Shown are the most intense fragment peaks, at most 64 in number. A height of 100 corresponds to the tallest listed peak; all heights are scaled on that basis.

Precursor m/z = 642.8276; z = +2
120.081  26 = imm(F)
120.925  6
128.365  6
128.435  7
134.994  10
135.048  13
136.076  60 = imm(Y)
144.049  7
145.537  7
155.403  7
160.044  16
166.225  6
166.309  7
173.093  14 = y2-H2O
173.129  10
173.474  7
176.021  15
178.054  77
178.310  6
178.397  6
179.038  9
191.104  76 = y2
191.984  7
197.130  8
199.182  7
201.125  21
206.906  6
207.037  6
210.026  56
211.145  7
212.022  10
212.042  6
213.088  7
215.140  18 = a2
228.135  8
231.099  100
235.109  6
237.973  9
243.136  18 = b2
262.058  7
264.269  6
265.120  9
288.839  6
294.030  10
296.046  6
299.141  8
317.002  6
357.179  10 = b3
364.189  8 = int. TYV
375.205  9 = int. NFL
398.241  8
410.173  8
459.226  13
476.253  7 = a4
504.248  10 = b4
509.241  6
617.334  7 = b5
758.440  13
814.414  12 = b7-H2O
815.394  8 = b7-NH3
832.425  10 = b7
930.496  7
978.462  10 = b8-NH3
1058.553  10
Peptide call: LENFLNTYVTA, probability 0.99
PTMs: none; Molecular formula: C59H89N13O19; Share of listed intensity explained: 33%; Backbone bonds with an ion: 6 of 10; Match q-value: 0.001; Source protein: Conserved hypopethical protein (KsCSTR_15790, Q1Q1P4); Residues: 326-336; Measured neutral mass: 1283.641 Da

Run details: Organism: Candidatus Kuenenia stuttgartensis. Sample details: run type: fraction series; strain: CSTR1; material: cell extract; extract: size exclusion fraction F3 (0.5 mL); fraction: F3. Protease used: trypsin. Acquired on Orbitrap Fusion with HCD.